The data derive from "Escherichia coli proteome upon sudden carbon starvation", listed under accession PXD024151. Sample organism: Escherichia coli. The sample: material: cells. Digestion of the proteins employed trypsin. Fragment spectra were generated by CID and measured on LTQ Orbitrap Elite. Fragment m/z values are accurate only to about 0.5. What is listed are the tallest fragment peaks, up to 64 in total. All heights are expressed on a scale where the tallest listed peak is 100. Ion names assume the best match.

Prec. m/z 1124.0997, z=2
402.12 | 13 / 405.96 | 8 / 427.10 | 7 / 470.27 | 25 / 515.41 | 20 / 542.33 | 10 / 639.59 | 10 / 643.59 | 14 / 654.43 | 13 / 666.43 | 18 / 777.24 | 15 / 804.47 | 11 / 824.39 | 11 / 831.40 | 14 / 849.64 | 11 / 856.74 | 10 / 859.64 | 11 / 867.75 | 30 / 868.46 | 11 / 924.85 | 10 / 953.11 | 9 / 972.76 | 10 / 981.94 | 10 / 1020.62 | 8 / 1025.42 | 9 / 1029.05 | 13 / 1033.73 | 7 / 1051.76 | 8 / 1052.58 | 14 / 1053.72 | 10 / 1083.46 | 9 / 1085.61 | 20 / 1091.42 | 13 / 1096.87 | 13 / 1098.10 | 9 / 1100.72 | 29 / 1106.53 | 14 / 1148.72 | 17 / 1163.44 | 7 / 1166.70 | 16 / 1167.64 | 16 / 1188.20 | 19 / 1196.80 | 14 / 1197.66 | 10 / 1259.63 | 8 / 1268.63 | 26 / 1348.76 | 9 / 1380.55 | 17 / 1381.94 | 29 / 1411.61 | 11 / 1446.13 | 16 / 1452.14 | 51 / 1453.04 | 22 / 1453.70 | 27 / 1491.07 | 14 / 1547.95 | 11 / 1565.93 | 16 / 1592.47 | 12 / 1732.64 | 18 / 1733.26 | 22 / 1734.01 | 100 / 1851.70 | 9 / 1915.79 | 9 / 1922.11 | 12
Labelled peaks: y9 1051.76; y10 1166.70; y13 1452.14; y16 1733.26; b6 515.41; b10 867.75; b13 1196.80; y9-H2O 1033.73; y10-H2O 1148.72; y14-NH3 1547.95; b10-H2O 849.64; b13 13C 1197.66; y13 13C 1453.04
Proposed peptide: AAALGMPALAITDFTNLC[Carbamidomethyl]GLVK
Conf.: 0.90
PTMs: carbamidomethylation on C18; Calculated monoisotopic mass: 2246.1803 Da; Precursor error: +2.0 ppm; Explained intensity: 24%; Backbone bonds with an ion: 5 of 21; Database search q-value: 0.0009; From protein: DNA polymerase III subunit alpha (dnaE, Q8X8X5); Organism: Escherichia coli; Measured neutral mass: 2246.185 Da; Residues the ladder does not order: A1-M6, P7-L9, I11-T12, F14-K22